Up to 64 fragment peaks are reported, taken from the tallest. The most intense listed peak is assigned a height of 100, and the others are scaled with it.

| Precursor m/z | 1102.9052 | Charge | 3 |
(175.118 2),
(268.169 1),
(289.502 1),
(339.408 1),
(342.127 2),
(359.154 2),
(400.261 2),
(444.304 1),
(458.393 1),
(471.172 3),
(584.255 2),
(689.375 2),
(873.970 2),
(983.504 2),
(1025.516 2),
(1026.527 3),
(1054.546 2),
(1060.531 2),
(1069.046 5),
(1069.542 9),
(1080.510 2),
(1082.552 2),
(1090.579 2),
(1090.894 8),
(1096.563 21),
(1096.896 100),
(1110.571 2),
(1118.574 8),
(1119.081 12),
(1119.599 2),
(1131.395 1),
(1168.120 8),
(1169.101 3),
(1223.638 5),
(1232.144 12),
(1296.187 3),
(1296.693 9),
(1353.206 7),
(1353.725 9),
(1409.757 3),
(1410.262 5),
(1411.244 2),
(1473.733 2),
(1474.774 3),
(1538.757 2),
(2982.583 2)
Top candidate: QTEELNKQVVSSSEQLQSYQAEIIELRR as its M+1 isotope
Probability correct: 90%
Mods: none
Elemental formula: C140H233N41O51
Intensity explained: 81%
Bond coverage: 14 of 27
Marked peaks:
(175.118 2) y_1+,
(268.169 1) ?,
(289.502 1) ?,
(339.408 1) ?,
(342.127 2) b_3-NH3+,
(359.154 2) b_3+,
(400.261 2) y_6++,
(444.304 1) y_3+,
(458.393 1) ?,
(471.172 3) b_4-NH3+,
(584.255 2) b_5-NH3+,
(689.375 2) y_11++,
(873.970 2) y_14++,
(983.504 2) ?,
(1025.516 2) y_17++,
(1026.527 3) ?,
(1054.546 2) ?,
(1060.531 2) y_18-NH3++,
(1069.046 5) y_18++,
(1069.542 9) y_18++ isotope,
(1080.510 2) ?,
(1082.552 2) ?,
(1090.579 2) ?,
(1090.894 8) ?,
(1096.563 21) p-H2O+++,
(1096.896 100) p-NH3+++,
(1110.571 2) ?,
(1118.574 8) y_19++,
(1119.081 12) y_19++ isotope,
(1119.599 2) ?,
(1131.395 1) ?,
(1168.120 8) y_20++,
(1169.101 3) ?,
(1223.638 5) y_21-NH3++,
(1232.144 12) y_21++,
(1296.187 3) y_22++,
(1296.693 9) y_22++ isotope,
(1353.206 7) y_23++,
(1353.725 9) ?,
(1409.757 3) y_24++,
(1410.262 5) y_24++ isotope,
(1411.244 2) ?,
(1473.733 2) ?,
(1474.774 3) ?,
(1538.757 2) ?,
(2982.583 2) ?

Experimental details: Sample from Homo sapiens. Fragmented by HCD.